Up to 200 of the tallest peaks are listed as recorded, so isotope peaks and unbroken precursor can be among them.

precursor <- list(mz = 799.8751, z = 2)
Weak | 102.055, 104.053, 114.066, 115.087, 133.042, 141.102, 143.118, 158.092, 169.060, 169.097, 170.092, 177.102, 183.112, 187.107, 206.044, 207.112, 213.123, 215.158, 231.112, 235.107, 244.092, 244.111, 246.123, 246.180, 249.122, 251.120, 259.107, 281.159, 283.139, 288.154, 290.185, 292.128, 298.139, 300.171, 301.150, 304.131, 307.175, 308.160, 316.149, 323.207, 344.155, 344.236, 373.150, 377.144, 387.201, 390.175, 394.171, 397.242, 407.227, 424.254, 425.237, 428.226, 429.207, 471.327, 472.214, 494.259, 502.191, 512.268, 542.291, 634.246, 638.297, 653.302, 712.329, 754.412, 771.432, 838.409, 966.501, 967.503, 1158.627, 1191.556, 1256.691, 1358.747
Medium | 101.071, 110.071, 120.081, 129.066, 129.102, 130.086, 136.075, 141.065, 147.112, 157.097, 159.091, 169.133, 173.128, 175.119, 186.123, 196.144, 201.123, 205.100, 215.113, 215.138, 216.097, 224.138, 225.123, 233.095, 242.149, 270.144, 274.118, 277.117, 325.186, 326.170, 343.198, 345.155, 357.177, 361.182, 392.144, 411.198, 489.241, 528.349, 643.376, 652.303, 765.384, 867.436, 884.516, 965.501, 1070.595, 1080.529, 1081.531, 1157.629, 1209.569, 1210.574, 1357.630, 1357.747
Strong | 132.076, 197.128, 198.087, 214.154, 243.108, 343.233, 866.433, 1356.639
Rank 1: [+57.0215]-GQFEDVTLYQGER (fair, 70%)
Precursor neutral mass: 1597.736 Da
Fragment annotation: 101.071 immonium Q, 102.055 immonium E, 120.081 immonium F, 136.075 immonium Y, 158.092 y1-17, 175.119 y1, 215.113 a2, 243.108 b2, 244.111 b2 M+1, 298.139 internal DVT-18, 316.149 internal DVT, 344.155 y3-17, 361.182 y3, 373.150 b3-17, 390.175 b3, 392.144 internal FED, 472.214 y4-17, 489.241 y4, 502.191 b4-17, 634.246 b5, 652.303 y5, 653.302 y5 M+1, 765.384 y6, 866.433 y7, 867.436 y7 M+1, 965.501 y8, 966.501 y8 M+1, 967.503 y8 M+2, 1080.529 y9, 1081.531 y9 M+1, 1191.556 y10-18, 1209.569 y10, 1210.574 y10 M+1, 1356.639 y11, 1357.630 y11 M+1

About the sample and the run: Species of origin: Rattus norvegicus. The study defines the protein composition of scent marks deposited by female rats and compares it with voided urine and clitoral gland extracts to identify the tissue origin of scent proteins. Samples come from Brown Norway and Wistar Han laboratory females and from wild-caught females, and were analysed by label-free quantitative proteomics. Scent marks, urine or clitoral gland extracts diluted in 25 mM ammonium bicarbonate, in-solution trypsin digestion; nanoLC C18 (50 cm) 3-40% acetonitrile gradient, Q Exactive or Q Exactive HF, DDA top-10 HCD, label-free quantification. Experimental condition: method: nanoLC-MS/MS, data-dependent acquisition, label-free. The peptides come from proteins digested with trypsin.